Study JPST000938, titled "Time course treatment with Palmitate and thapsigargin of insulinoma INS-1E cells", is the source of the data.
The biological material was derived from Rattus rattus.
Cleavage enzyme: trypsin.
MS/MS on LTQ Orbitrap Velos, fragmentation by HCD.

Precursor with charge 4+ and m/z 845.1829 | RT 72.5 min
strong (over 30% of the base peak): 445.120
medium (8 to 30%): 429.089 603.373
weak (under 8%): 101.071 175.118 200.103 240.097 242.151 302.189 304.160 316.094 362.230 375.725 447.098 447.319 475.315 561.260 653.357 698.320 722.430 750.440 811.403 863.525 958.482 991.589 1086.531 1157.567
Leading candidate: [+304.2054]-GIQFLQEQGM[+15.9949]LGAAVEDIAQFLHQEER [very high]
Modifications: an iTRAQ 8-plex tag on the N-terminus and oxidation on M10; Chemical formula: C141[13C]7H233N40[15N]O47S; Monoisotopic mass: 3376.7028 Da; Explained intensity: 28%; Bond coverage: 14 of 26; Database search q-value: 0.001; Protein match: Brefeldin A-inhibited guanine nucleotide-exchange protein 2 (Arfgef2, Q7TSU1); Location: 668-694; Measured neutral mass: 3376.702 Da; Order not shown by the fragments: E7-I18, Q24-E25
Fragment ions: 101.071 is Q immonium | 175.118 is y1 | 200.103 is internal-GAA | 242.151 is internal-LGA | 304.160 is y2 | 362.230 is b1 | 447.319 is a2 | 475.315 is b2 | 561.260 is y4 | 603.373 is b3 | 698.320 is y5 | 750.440 is b4 | 811.403 is y6 | 863.525 is b5 | 958.482 is y7 | 991.589 is b6 | 1086.531 is y8 | 1157.567 is y9